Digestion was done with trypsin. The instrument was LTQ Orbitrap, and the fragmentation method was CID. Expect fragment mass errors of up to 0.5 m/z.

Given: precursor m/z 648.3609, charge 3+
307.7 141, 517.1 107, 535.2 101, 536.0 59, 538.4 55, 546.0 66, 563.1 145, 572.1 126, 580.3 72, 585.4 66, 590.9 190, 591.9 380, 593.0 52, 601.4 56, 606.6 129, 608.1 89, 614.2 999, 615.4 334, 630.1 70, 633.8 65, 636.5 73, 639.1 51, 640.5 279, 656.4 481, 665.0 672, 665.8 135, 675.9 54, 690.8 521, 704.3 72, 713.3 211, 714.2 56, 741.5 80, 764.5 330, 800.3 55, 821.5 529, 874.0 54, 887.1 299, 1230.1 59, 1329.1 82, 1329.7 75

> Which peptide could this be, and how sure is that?
GIMNFTPIRLSVPENVR
P(correct): 99%
Not ruled out: none

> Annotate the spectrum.
307.7 y5++ | 517.1 y4+ | 535.2 y9++ or a5+ | 563.1 b5+ | 572.1 b10++ | 591.9 y10++ | 606.6 b11-H2O++ | 614.2 y5+ | 615.4 y5+ 13C | 640.5 y11++ | 656.4 b12-H2O++ | 665.0 b12++ | 690.8 y12++ | 713.3 y6+ | 714.2 y6+ 13C | 764.5 y13++ | 800.3 y7+ | 821.5 y14++ | 887.1 y15++ | 1329.7 b12+

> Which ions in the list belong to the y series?
y4, y5, y6, y7, y10, y11, y12, y13, y14 and y15.

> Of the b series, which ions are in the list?
b5, b10 and b12.

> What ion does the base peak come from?
It is y5+ at m/z 614.2: the last 5 residues (PENVR), charge 1+.